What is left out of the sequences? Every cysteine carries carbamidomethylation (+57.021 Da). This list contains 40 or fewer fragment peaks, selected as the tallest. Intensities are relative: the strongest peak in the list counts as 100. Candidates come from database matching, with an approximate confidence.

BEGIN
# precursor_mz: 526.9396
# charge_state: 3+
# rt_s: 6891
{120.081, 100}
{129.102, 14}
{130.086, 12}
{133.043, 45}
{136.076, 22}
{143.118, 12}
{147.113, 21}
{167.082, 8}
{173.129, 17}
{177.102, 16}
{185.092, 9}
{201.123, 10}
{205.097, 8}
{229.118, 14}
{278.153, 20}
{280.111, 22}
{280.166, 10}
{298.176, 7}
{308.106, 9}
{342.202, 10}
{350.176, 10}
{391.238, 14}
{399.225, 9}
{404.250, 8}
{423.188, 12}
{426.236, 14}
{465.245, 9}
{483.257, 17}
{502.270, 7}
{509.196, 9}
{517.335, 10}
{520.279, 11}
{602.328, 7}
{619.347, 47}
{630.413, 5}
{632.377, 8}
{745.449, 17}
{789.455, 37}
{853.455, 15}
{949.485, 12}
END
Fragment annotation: 120.081 is Imm-F; 129.102 is y1-H2O+; 130.086 is y1-NH3+; 133.043 is Imm-C(cam); 147.113 is y1+; 167.082 is b2-H2O+; 173.129 is SI-CO internal; 177.102 is GF-CO internal; 185.092 is b2+; 201.123 is SI internal; 205.097 is GF internal; 229.118 is VE internal; 278.153 is y2+; 280.111 is FC-CO internal; 280.166 is b3-H2O+; 298.176 is b3+; 308.106 is FC internal; 342.202 is IVE internal; 391.238 is y3+; 399.225 is GIVE internal; 426.236 is b4+; 465.245 is b5-H2O+; 483.257 is b5+; 502.270 is y4-H2O+; 520.279 is y4+; 619.347 is y5+; 789.455 is y7+; 949.485 is y8+
Match: PSIQGFCGIVEIMK (99%)
Elemental formula: C70H115N17O20S2; Explained intensity: 80%; Cleavages seen: 11 of 13; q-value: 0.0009; Protein: Vitellogenin (NEMVEDRAFT_v1g205229, A7S177); Residues: 1028-1041; Species: Nematostella vectensis; Specificity: one end was not made by the enzyme

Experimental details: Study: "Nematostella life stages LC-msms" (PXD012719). Sampled organism(s): Nematostella vectensis. Digestion was done with trypsin. The instrument was Q Exactive, and the fragmentation method was HCD.